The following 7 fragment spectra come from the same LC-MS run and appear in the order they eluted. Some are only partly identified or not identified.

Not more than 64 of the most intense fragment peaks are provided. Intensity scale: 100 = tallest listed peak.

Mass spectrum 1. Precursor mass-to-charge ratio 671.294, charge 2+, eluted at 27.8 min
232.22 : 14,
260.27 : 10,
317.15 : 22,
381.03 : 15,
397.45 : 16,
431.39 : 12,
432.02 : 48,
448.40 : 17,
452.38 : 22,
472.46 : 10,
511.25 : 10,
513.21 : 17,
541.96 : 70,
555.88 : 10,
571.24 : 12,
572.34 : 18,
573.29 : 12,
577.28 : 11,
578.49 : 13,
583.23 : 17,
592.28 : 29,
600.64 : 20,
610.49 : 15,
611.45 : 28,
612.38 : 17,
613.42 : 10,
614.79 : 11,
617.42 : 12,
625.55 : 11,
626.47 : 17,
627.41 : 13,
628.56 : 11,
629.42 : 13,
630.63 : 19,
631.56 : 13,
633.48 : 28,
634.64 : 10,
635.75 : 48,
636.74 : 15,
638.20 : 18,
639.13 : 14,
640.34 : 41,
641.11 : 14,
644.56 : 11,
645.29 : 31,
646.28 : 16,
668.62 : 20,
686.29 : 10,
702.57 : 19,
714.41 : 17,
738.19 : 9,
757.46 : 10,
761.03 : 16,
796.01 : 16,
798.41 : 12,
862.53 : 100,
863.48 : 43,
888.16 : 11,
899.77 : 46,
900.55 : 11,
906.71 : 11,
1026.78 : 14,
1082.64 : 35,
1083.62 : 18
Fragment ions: a2 (232.22), b2 (260.27), b3 (317.15), y3-NH3 (431.39), y6++ (432.02), y3 (448.40), a4 (452.38), y8++ (541.96), y4 (611.45), y6 (862.53), y6 13C (863.48), y8 (1082.64), y8 13C (1083.62)
Potential peptides:
#1 C(+57.02)VGYH(+57.02)GYC(+57.02)IR (prob. 70%)
#2 none of these (prob. 30%)
Precursor neutral mass: 1340.573 Da

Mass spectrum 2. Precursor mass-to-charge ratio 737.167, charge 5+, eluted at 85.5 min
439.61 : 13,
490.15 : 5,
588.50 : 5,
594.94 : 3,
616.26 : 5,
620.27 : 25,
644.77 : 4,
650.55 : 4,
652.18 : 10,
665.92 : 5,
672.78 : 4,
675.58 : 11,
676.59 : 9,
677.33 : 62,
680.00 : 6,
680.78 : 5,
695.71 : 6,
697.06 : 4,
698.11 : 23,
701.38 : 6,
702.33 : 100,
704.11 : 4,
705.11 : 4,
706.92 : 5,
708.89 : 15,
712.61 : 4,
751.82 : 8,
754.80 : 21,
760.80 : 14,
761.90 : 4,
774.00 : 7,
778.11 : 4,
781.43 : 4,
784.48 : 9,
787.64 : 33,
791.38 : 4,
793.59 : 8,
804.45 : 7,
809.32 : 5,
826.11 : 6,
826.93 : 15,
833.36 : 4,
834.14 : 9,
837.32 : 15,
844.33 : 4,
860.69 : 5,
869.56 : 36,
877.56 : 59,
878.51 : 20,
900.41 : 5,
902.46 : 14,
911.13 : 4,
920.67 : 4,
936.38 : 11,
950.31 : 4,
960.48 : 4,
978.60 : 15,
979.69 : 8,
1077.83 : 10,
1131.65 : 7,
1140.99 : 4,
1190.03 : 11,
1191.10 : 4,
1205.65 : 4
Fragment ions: y7++ (439.61), b22+++ (760.80), b25+++ (869.56), y7 (877.56), y7 13C (878.51), b26+++ (902.46), y8 (978.60), y8 13C (979.69), y9 (1077.83), b23++ (1190.03)
Potential peptides:
#1 HSSLNAAHNTVTFAAGLH(+15.99)EC(+57.02)GSVVQVTPDTLIYR (prob. 20%)
#2 H(+15.99)SSLNAAHNTVTFAAGLHEC(+57.02)GSVVQVTPDTLIYR (prob. 10%)
#3 none of these (prob. 70%)
Precursor neutral mass: 3680.799 Da

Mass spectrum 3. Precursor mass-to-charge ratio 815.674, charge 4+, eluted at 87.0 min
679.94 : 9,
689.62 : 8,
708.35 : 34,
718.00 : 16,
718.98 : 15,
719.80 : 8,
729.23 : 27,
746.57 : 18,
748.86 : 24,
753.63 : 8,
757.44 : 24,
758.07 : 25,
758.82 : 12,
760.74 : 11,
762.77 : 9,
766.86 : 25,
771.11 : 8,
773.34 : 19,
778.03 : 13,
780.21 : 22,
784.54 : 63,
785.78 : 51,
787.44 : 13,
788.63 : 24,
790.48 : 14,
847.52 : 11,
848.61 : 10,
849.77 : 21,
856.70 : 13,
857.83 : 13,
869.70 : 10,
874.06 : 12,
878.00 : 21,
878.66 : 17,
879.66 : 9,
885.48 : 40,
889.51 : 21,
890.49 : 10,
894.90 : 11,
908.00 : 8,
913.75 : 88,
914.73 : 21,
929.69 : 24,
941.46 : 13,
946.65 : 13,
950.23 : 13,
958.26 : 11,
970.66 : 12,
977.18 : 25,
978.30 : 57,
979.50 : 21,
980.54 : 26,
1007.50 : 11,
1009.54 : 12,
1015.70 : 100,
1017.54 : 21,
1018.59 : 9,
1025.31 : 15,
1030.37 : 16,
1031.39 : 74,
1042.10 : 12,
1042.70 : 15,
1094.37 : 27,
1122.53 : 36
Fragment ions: b15++ (753.63), b9 (790.48), b17++ (874.06), y15++ (878.00), b10 (889.51), b10 13C (890.49), y16++ (913.75), y17++ (978.30), b11 (1017.54), b11 13C (1018.59), y18++ (1042.10), y19++ (1122.53)
Potential peptides:
#1 AVAGSHPVAVQC(+57.02)QEAQLVVTVH(+57.02)RDLFGTGR (prob. 30%)
#2 AVAGSHPVAVQC(+57.02)QEAQLVVTVHRD(+57.02)LFGTGR (prob. 5%)
#3 none of these (prob. 65%)
Precursor neutral mass: 3258.667 Da

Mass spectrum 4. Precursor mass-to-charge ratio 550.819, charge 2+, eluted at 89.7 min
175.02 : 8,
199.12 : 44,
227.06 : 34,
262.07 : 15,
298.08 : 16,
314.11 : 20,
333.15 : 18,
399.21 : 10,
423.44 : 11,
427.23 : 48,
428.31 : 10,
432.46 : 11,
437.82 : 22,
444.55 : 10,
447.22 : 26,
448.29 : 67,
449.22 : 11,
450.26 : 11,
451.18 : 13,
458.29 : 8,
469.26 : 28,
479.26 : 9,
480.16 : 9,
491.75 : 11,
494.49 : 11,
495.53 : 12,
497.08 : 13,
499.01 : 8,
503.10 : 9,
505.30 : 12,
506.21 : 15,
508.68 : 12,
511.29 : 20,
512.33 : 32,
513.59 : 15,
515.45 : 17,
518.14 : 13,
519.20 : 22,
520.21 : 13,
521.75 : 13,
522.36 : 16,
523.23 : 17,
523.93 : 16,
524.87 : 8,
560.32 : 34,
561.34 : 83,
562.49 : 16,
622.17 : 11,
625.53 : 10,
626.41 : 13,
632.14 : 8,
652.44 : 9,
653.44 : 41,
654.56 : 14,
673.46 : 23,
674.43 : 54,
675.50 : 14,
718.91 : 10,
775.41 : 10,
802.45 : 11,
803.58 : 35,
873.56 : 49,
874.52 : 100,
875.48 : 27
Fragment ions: y1 (175.02), a2 (199.12), b2 (227.06), y2 (262.07), y3 (333.15), a4 (399.21), b4 (427.23), b4 13C (428.31), y8++ (437.82), y4 (448.29), y4 13C (449.22), y9++ (494.49), b5-H2O (522.36), y5 (561.34), y5 13C (562.49), b6 (653.44), b6 13C (654.56), y6 (674.43), y6 13C (675.50), y7 (803.58), y8 (874.52), y8 13C (875.48)
Potential peptides:
#1 LLAELLN(+0.98)ASR (prob. 98%)
Elemental formula: C48H85N13O16; Precursor neutral mass: 1099.623 Da

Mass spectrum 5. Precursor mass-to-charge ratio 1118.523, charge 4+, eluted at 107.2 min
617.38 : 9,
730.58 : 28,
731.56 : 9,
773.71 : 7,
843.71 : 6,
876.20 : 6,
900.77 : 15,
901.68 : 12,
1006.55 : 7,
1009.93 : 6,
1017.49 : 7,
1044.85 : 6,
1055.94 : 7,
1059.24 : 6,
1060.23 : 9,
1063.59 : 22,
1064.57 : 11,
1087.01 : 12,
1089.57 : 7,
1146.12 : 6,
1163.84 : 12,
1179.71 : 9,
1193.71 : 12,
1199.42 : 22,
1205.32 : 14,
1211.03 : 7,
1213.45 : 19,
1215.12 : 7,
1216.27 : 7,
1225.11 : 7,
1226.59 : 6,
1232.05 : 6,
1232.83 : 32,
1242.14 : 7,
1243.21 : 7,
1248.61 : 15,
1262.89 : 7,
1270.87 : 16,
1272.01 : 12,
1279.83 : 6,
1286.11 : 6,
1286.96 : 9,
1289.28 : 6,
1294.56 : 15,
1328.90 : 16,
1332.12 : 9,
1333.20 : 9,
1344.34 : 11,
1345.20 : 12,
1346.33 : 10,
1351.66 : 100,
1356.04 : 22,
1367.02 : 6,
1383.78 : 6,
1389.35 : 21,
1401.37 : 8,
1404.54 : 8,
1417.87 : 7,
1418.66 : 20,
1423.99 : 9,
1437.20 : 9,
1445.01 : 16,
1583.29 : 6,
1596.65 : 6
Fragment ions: y5 (617.38), y6 (730.58), y6 13C (731.56), y7 (843.71), y8 (900.77), y9 or y19++ (1063.59), b11 (1179.71), y23++ (1270.87), y11 (1279.83), y35+++ (1332.12), y24++ (1344.34), y25++ (1401.37), y13 (1423.99), y26++ (1445.01)
Potential peptides:
#1 GYSLGNWVC(+57.02)AAKFESNFNTQATNRN(+0.98)TDGSTDYGILQINSR (prob. 25%)
#2 GYSLGNWVC(+57.02)AAKFESNFNTQATN(+0.98)RNTDGSTDYGILQINSR (prob. 20%)
#3 GYSLGNWVC(+57.02)AAKFESNFN(+0.98)TQATNRNTDGSTDYGILQINSR (prob. 15%)
#4 GYSLGNWVC(+57.02)AAKFESNFNTQ(+0.98)ATNRNTDGSTDYGILQINSR (prob. 15%)
#5 none of these (prob. 25%)
Precursor neutral mass: 4470.063 Da

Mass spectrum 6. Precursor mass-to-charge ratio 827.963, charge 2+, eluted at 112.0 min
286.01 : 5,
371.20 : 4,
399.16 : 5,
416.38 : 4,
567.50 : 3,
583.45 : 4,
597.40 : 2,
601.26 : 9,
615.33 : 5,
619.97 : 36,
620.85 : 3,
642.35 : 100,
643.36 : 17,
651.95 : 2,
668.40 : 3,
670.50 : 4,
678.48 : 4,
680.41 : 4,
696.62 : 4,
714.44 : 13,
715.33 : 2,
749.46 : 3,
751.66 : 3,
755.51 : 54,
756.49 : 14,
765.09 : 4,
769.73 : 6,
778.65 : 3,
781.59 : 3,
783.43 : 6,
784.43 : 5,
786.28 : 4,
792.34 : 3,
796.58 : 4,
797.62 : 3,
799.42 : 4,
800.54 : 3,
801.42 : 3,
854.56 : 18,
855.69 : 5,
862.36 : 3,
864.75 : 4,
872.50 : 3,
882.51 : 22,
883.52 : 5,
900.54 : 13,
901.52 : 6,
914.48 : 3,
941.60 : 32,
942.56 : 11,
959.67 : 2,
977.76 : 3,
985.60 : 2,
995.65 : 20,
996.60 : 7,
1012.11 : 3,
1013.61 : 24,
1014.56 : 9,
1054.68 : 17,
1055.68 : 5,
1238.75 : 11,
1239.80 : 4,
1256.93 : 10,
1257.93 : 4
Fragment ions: a4 (371.20), y4 (416.38), b5-H2O (583.45), b5 (601.26), y11-H2O++ (619.97), y6 (642.35), y6 13C (643.36), b6 (714.44), b6 13C (715.33), y7 (755.51), y7 13C (756.49), b7-H2O (783.43), b7 (801.42), y8 (854.56), y8 13C (855.69), a8 (872.50), b8-H2O (882.51), b8-H2O 13C (883.52), b8 (900.54), b8 13C (901.52), y9 (941.60), y9 13C (942.56), a9 (985.60), b9-H2O (995.65), b9-H2O 13C (996.60), b9 (1013.61), b9 13C (1014.56), y10 (1054.68), y10 13C (1055.68), y11-H2O (1238.75), y11 (1256.93), y11 13C (1257.93)
Potential peptides:
#1 VADLW(+15.99)LSVIPEAGLR (prob. 75%)
#2 none of these (prob. 25%)
Precursor neutral mass: 1653.911 Da

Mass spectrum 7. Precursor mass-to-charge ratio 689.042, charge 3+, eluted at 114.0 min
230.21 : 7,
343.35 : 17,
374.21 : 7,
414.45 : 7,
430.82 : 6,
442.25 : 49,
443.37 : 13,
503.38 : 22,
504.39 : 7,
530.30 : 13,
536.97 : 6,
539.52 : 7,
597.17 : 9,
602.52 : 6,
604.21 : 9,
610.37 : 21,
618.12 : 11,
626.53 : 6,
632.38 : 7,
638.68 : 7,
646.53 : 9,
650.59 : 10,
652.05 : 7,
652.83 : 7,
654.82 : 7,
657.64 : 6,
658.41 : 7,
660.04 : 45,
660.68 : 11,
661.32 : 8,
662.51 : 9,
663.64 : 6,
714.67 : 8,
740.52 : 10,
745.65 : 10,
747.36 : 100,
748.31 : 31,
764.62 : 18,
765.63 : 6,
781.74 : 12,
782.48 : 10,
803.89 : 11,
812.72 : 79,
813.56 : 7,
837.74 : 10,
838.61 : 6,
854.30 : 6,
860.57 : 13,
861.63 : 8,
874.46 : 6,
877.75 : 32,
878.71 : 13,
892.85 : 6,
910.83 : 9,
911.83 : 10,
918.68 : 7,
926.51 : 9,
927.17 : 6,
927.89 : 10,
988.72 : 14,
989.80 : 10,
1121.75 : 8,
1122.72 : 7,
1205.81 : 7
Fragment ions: b2 (230.21), b3 (343.35), a4 (414.45), y7++ (430.82), b4 (442.25), b4 13C (443.37), y4 (503.38), y4 13C (504.39), y5-H2O (632.38), b6 (638.68), y5 (650.59), b13++ (660.04), y13++ (714.67), y6 (747.36), y6 13C (748.31), y15++ (812.72), y7 (860.57), y7 13C (861.63), y17++ (918.68), y8 (988.72), y8 13C (989.80), b12 (1205.81)
Potential peptides:
#1 TQLVPVGPATLQLPFPSHY (prob. 99%)
Elemental formula: C98H149N23O26; From protein: Zona pellucida glycoprotein 1 (ZP1, A0A8V0Z7G6); Precursor neutral mass: 2064.104 Da

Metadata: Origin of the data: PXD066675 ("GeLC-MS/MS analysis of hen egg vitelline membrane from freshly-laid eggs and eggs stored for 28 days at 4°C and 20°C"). Origin (species): Gallus gallus. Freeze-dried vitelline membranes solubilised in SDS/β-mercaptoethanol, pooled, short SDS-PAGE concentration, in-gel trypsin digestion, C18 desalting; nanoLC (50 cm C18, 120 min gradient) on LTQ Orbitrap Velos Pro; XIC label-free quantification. Sample conditions: strain: Lohmann Tradition laying hens; material: egg vitelline membrane; time: 28 days storage; treatment: storage at 20 °C. Proteins were digested with trypsin. Note that the instrument was LTQ Orbitrap Velos. MS2 resolution: low (0.5 m/z tolerance).